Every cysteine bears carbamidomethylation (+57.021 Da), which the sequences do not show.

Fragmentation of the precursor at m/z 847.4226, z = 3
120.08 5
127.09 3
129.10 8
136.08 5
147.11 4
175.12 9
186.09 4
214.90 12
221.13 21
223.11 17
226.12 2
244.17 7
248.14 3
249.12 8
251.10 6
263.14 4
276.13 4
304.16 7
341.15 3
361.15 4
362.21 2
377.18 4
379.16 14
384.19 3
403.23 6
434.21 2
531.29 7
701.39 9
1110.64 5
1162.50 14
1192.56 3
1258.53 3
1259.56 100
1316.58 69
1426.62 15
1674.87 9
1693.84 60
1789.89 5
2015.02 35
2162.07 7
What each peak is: 2015.02 = y18; 223.11 = a2; 379.16 = b3; 1674.87 = y15; 129.10 = y1-H2O; 2162.07 = y19; 251.10 = b2; 120.08 = imm(F); 1789.89 = y16; 1110.64 = y9; 136.08 = imm(Y); 147.11 = y1; 361.15 = b3-H2O; 341.15 = int(PQD); 226.12 = int(AGP)
Sequence: SYQFPQDAGPMAHPIRPHSYIK, 0.90
Molecular formula: C116H170N32O31S
Calculated monoisotopic mass: 2539.2430 Da
Precursor error: +1.1 ppm
Explained intensity: 25%
Bonds covered: 7 of 21
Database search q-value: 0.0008
Organism: Brachypodium distachyon
Precursor neutral mass: 2539.246 Da
Order not fixed by the main ion series: S1-Y2, P5-Q6, A8-H13, P14-I21

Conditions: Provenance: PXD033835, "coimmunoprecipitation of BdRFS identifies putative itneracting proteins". The sample was sourced from Brachypodium distachyon. Recorded for this sample: material: leaf; health: healthy; extract: co-immunoprecipitation eluate, in-gel trypsin digest. The protease used was trypsin. Instrument | Q Exactive HF. Peaks come from MaxQuant's processed lists, in which most multiply charged fragments are given as 1+.